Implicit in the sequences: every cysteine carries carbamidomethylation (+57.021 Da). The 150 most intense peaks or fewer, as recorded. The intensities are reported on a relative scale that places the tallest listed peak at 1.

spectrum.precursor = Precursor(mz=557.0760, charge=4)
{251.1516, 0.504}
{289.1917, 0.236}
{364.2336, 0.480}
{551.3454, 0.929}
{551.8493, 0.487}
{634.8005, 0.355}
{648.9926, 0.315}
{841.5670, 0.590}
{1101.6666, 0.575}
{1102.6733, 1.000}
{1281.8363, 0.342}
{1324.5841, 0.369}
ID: IHLISMQSTIPYALRIQLK
Confidence: toss-up
Could also be: none in contention
Matched peaks: 251.1516 b2, 364.2336 b3, 551.3454 y9++, 551.8493 y9++ isotope, 841.5670 y7

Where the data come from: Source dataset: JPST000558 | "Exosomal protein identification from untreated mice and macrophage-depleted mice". Taxon: Mus musculus. Exosomes isolated from mouse plasma; proteomic LC-MS/MS on a Q Exactive. The sample: material: plasma-derived exosomes; treatment: macrophage depletion. The digesting enzyme was trypsin. The mass spectrometer was Q Exactive.